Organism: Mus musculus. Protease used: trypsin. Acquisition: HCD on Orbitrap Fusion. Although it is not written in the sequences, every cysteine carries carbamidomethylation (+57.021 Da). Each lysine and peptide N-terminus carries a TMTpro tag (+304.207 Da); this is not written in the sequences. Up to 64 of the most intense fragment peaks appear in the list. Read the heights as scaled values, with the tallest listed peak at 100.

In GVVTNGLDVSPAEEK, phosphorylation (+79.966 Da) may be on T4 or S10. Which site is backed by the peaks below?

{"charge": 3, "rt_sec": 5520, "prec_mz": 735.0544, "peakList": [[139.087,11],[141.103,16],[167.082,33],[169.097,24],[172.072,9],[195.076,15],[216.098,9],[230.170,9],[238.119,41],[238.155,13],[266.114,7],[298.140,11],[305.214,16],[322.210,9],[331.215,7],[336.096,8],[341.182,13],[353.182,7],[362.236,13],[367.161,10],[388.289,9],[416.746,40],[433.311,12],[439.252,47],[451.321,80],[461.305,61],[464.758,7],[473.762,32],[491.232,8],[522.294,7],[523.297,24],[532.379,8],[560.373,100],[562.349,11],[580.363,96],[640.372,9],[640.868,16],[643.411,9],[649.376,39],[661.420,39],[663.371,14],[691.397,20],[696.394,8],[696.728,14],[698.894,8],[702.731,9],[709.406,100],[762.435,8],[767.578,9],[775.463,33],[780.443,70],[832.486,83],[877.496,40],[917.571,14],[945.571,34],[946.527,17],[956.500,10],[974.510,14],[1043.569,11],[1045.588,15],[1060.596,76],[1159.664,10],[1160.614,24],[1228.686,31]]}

Modification site S10, peptide GVVTNGLDVS[+79.9663]PAEEK. Looking at b4 at 661.420, b6 at 832.486 and b8 at 1060.596, the match is with S10, not with T4.

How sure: 99%
Annotated peaks: int PA-CO = 141.103 | int PA = 169.097 | int NG = 172.072 | int TN = 216.098 | int PAE = 298.140 | cleaved tag = 305.214 | int S[+79.9663]PA = 336.096 | b1 = 362.236 | a2 = 433.311 | y5^2 = 439.252 | y1 = 451.321 | b2 = 461.305 | y6-H3PO4^2 = 473.762 | y7-H3PO4^2 = 523.297 | a3 = 532.379 | b3 = 560.373 | y2-H2O = 562.349 | y2 = 580.363 | b4-H2O = 643.411 | b4 = 661.420 | y3-H2O = 691.397 | y3 = 709.406 | y4-H2O = 762.435 | b5 = 775.463 | y4 = 780.443 | b6 = 832.486 | y5 = 877.496 | a7 = 917.571 | b7 = 945.571 | y6-H3PO4 = 946.527 | b8-NH3 = 1043.569 | y7-H3PO4 = 1045.588 | b8 = 1060.596 | b9 = 1159.664 | y8-H3PO4 = 1160.614 | b10-H3PO4 = 1228.686